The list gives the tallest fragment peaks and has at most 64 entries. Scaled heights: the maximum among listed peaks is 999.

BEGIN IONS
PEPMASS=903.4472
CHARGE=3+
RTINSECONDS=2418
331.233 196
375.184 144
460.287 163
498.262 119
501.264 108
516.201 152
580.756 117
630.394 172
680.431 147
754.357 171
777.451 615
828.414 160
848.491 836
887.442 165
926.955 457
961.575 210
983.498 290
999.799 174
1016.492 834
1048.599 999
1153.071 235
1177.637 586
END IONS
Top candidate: STDVKSPTAEVDDDAESLAFAVELAK
Certainty: highly likely
Modifications: none
Calculated mass: 2707.3076 Da
Mass error: +4.5 ppm
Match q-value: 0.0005
Order not shown by the fragments: S1-A9, V11-A15, A21-E23, L24-K26
Fragment assignments:
331.233: y3+
630.394: y6+
777.451: y7+
848.491: y8+
961.575: y9+
1048.599: y10+
1177.637: y11+
887.442: b9+
1016.492: b10+

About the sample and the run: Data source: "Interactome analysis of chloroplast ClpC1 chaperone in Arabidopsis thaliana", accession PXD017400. The sample was prepared from Arabidopsis thaliana. Sample conditions: material: rosette leaf, StrepTactin affinity eluate. enzyme=trypsin. Instrument used: Q Exactive.